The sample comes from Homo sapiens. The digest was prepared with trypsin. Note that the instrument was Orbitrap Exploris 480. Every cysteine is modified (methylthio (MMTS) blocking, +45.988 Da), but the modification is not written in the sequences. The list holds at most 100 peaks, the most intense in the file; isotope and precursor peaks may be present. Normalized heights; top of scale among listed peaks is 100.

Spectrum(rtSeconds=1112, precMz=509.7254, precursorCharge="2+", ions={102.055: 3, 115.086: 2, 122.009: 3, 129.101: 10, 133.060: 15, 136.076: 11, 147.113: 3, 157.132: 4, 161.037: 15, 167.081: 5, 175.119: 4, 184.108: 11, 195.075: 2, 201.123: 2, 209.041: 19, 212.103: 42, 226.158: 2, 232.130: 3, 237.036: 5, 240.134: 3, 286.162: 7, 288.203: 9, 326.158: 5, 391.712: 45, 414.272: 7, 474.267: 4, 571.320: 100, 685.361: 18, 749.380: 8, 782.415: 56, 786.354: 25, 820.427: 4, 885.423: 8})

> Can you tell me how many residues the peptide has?
The peptide is 9 residues long.

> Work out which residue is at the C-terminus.
Arginine (R)

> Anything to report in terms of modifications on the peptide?
None.

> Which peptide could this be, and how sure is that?
1. SCPNPGEIR (very high, 99%)

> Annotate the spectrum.
y5 571.32 | y7 782.42 | y7^2+ 391.71 | internal-PN 212.10 | a2 209.04 | y6 685.36 | internal-PN-CO 184.11 | y2 288.20 | y5^2+ 286.16 | b2 237.04 | y4 474.27 | y1 175.12 | E immonium 102.06

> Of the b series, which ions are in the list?
b2.